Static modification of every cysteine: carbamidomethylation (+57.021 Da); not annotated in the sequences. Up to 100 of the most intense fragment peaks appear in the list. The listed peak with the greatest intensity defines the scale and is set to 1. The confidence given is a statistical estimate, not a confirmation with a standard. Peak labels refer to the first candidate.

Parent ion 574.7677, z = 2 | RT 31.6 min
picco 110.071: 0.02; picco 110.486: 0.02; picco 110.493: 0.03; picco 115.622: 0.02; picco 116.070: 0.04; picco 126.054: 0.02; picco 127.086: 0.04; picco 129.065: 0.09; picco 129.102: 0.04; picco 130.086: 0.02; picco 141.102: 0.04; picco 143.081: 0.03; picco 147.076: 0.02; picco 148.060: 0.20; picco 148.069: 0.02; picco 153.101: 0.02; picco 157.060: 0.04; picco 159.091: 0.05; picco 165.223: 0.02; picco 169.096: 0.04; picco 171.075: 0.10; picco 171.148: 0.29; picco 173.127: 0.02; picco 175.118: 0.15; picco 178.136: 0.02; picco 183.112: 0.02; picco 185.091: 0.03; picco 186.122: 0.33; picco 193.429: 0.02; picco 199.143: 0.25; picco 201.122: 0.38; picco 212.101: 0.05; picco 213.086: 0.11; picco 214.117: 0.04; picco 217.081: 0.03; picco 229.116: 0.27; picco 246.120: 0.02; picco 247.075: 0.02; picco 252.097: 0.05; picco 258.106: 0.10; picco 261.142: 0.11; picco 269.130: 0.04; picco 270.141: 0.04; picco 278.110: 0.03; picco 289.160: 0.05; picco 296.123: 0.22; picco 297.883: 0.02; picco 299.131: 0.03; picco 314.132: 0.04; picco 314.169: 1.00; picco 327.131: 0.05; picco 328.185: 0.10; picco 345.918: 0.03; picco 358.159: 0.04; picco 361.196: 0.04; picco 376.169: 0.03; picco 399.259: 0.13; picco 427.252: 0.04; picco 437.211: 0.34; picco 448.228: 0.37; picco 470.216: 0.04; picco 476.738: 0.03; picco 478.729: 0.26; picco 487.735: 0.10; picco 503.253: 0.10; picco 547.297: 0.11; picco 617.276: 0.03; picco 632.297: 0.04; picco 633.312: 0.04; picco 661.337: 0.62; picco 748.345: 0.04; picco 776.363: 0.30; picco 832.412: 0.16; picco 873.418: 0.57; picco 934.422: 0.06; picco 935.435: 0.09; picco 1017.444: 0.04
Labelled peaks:
- 147.076: a2
- 157.060: b2-H2O
- 159.091: imm W
- 175.118: y1
- 258.106: b3-H2O
- 296.123: int(TPD-H2O)
- 314.132: int(TPD)
- 361.196: y2
- 437.211: y7 2+
- 448.228: y3
- 478.729: y8-H2O 2+
- 487.735: y8 2+
- 547.297: y4
- 661.337: y5
- 776.363: y6
- 873.418: y7
Call: SSTPDNVSWR (0.99)
Mods: none
Formula: C48H73N15O18
Monoisotopic mass: 1147.5258 Da
Cleavages seen: 8 of 9
From protein: Caspase-1 (CASP1, P29466)
Taxon: Homo sapiens
Neutral mass: 1147.521 Da

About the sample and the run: The sample was taken from Homo sapiens. Method used for fragmentation: HCD.